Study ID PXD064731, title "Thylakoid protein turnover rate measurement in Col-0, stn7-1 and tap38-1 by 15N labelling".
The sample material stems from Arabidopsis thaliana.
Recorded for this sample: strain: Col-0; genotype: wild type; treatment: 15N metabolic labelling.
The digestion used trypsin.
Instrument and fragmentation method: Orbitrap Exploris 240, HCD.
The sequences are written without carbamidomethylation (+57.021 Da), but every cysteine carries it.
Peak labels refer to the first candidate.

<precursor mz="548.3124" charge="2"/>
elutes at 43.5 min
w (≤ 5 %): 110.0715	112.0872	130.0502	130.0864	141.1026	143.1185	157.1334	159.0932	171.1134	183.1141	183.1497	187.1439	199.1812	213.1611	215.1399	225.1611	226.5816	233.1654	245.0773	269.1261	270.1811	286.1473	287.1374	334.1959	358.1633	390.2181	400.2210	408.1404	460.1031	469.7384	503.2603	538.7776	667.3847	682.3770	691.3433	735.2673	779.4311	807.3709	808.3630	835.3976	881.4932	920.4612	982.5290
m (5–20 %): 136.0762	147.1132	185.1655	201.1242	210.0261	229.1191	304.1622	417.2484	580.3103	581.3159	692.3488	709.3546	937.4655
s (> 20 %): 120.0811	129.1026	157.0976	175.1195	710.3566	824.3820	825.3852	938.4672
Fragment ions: 120.0811: Imm-F; 129.1026: y1-H2O; 130.0864: y1-NH3; 147.1132: y1; 187.1439: a2; 215.1399: b2; 881.4932: y7; 982.5290: y8
Rank 1: LTQQFFALK - 0.50; alternatively other - 0.50
Observed mass: 1094.610 Da